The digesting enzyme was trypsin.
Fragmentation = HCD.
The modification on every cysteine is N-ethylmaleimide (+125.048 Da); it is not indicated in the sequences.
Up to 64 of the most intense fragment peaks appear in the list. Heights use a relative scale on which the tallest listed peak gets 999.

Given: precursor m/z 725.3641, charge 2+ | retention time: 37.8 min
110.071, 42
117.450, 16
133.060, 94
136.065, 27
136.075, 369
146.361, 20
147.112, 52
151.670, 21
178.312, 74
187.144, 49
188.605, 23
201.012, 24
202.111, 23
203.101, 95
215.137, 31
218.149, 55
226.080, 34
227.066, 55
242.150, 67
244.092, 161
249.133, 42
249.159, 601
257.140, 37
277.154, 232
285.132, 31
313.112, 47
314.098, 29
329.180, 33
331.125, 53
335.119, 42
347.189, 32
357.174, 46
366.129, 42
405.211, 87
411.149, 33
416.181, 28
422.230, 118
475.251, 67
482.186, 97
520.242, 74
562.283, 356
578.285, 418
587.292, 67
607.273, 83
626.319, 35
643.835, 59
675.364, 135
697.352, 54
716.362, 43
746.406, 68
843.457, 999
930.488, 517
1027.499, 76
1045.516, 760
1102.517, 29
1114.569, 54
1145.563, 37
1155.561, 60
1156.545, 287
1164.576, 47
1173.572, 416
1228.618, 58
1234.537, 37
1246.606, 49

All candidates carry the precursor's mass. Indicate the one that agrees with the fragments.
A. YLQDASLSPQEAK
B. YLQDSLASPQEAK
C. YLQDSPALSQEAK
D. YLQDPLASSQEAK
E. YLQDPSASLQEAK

Answer: C, YLQDSPALSQEAK. Matched ions (b and y): 12 for A, 15 for B, 18 for C, 13 for D and 14 for E.

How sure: 0.99
Peak labels:
136.08	Y immonium
147.11	y1
218.15	y2
242.15	int(LQ)
244.09	int(QD)
249.16	a2
277.15	b2
313.11	int(QDS-H2O)
329.18	y3-H2O
331.13	int(QDS)
347.19	y3
357.17	int(LQD)
405.21	b3
422.23	y8++
475.25	y4
520.24	b4
562.28	y5
578.29	y11-H2O++
587.29	y11++
607.27	b5
626.32	int(PALSQE)
643.84	y12++
675.36	y6
716.36	p-H2O++
746.41	y7
843.46	y8
930.49	y9
1027.50	y10-H2O
1045.52	y10
1155.56	y11-H2O
1156.55	y11-NH3
1173.57	y11